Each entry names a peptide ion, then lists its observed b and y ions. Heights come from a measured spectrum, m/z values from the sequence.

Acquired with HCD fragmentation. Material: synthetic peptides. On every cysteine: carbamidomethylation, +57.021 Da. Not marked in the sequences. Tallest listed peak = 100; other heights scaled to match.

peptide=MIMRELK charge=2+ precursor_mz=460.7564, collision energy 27
m/z=147.113; rel=32; label=y1
m/z=245.132; rel=23; label=b2
m/z=260.197; rel=46; label=y2
m/z=331.162; rel=4; label=b5 2+
m/z=338.694; rel=4; label=y5 2+
m/z=387.704; rel=1; label=b6 2+
m/z=389.239; rel=2; label=y3
m/z=395.236; rel=16; label=y6 2+
m/z=532.273; rel=6; label=b4
m/z=545.341; rel=10; label=y4
m/z=661.316; rel=64; label=b5
m/z=676.381; rel=100; label=y5
m/z=774.400; rel=43; label=b6
m/z=789.465; rel=37; label=y6

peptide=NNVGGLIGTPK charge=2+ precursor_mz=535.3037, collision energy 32
m/z=147.113; rel=2; label=y1
m/z=229.093; rel=95; label=b2
m/z=244.166; rel=36; label=y2
m/z=328.162; rel=29; label=b3
m/z=345.213; rel=6; label=y3
m/z=402.235; rel=13; label=y4
m/z=515.319; rel=14; label=y5
m/z=628.403; rel=5; label=y6
m/z=685.424; rel=16; label=y7
m/z=742.446; rel=100; label=y8
m/z=841.514; rel=30; label=y9
m/z=955.557; rel=1; label=y10

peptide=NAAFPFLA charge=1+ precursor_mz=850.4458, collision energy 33
m/z=186.087; rel=78; label=b2
m/z=203.139; rel=15; label=y2
m/z=257.124; rel=100; label=b3
m/z=350.207; rel=7; label=y3
m/z=404.193; rel=15; label=b4
m/z=447.260; rel=98; label=y4
m/z=501.246; rel=8; label=b5
m/z=594.329; rel=16; label=y5
m/z=761.398; rel=4; label=b7

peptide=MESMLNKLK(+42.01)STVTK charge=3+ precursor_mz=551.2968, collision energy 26
m/z=147.113; rel=2; label=y1
m/z=248.160; rel=3; label=y2
m/z=261.090; rel=17; label=b2
m/z=348.122; rel=3; label=b3
m/z=448.277; rel=1; label=y4
m/z=473.800; rel=1; label=y8 2+
m/z=530.822; rel=7; label=y9 2+
m/z=535.309; rel=7; label=y5
m/z=587.364; rel=13; label=y10 2+
m/z=652.884; rel=12; label=y11 2+
m/z=696.400; rel=100; label=y12 2+
m/z=705.414; rel=5; label=y6
m/z=760.921; rel=39; label=y13 2+
m/z=818.498; rel=4; label=y7
m/z=946.593; rel=1; label=y8
m/z=1060.636; rel=3; label=y9

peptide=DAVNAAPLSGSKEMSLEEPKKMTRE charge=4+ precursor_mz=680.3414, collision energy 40
m/z=148.060; rel=27; label=y1
m/z=187.071; rel=93; label=b2
m/z=286.140; rel=20; label=b3
m/z=304.162; rel=8; label=y2
m/z=396.723; rel=6; label=y6 2+
m/z=400.183; rel=4; label=b4
m/z=405.209; rel=15; label=y3
m/z=445.250; rel=34; label=y7 2+
m/z=471.220; rel=16; label=b5
m/z=509.771; rel=4; label=y8 2+
m/z=536.250; rel=30; label=y4
m/z=542.257; rel=4; label=b6
m/z=627.313; rel=4; label=y16 3+
m/z=656.324; rel=17; label=y17 3+
m/z=664.345; rel=50; label=y5
m/z=674.350; rel=10; label=y11 2+
m/z=694.019; rel=9; label=y18 3+
m/z=726.370; rel=20; label=y19 3+
m/z=739.871; rel=14; label=y12 2+
m/z=750.049; rel=5; label=y20 3+
m/z=792.440; rel=19; label=y6
m/z=868.444; rel=9; label=y24 3+
m/z=889.492; rel=100; label=y7
m/z=911.956; rel=8; label=y15 2+
m/z=940.466; rel=16; label=y16 2+
m/z=983.982; rel=37; label=y17 2+
m/z=1018.535; rel=27; label=y8
m/z=1040.524; rel=12; label=y18 2+
m/z=1089.051; rel=22; label=y19 2+
m/z=1147.578; rel=20; label=y9
m/z=1260.662; rel=10; label=y10
m/z=1347.694; rel=18; label=y11
m/z=1478.734; rel=8; label=y12

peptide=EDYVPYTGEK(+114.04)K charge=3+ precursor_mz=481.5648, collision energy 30
m/z=147.113; rel=11; label=y1
m/z=245.077; rel=15; label=b2
m/z=259.650; rel=3; label=y3 2+
m/z=288.161; rel=2; label=y4 2+
m/z=338.685; rel=5; label=y5 2+
m/z=389.251; rel=27; label=y2
m/z=408.140; rel=27; label=b3
m/z=468.743; rel=93; label=y7 2+
m/z=507.209; rel=16; label=b4
m/z=518.293; rel=17; label=y3
m/z=575.315; rel=57; label=y4
m/z=604.261; rel=14; label=b5
m/z=676.362; rel=100; label=y5
m/z=767.325; rel=2; label=b6
m/z=839.426; rel=32; label=y6
m/z=936.479; rel=13; label=y7